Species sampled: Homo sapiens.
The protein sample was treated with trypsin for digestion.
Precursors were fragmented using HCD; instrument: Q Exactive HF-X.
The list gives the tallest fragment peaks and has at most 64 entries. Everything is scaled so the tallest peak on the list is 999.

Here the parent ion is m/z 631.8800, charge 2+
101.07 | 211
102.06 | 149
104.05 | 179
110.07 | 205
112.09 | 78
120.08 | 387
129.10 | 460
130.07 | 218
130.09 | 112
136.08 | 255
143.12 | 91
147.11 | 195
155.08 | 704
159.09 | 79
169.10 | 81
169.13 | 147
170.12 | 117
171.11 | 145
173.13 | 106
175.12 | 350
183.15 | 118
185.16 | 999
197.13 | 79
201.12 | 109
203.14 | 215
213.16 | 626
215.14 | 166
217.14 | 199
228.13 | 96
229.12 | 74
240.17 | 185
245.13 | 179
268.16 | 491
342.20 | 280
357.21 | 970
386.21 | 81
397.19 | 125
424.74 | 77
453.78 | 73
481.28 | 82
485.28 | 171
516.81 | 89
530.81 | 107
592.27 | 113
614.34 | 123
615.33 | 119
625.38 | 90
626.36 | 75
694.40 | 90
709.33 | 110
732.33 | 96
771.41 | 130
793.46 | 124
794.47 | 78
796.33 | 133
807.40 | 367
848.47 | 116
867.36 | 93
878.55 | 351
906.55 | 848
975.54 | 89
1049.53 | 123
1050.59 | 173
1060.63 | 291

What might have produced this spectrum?
LVQQRPALPGLA (confidence 99%)

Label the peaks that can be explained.
mz,ion
101.07,immonium Q
112.09,immonium R-NH3
185.16,a2
203.14,y2
213.16,b2
268.16,internal-LPG
357.21,y4
453.78,b8²⁺
530.81,b10²⁺
625.38,b5
793.46,b7
878.55,a8
906.55,b8
1060.63,b10

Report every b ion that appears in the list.
b2, b5, b7, b8 and b10.

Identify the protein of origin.
HEAT repeat-containing protein 3 (HEATR3, Q7Z4Q2), residues 65 to 76.

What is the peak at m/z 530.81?
The peak at m/z 530.81 is the ion b10²⁺, which here means the first 10 residues (LVQQRPALPG), charge 2+.

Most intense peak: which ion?
m/z 185.16 = a2; the first 2 residues (LV), charge 1+, minus CO.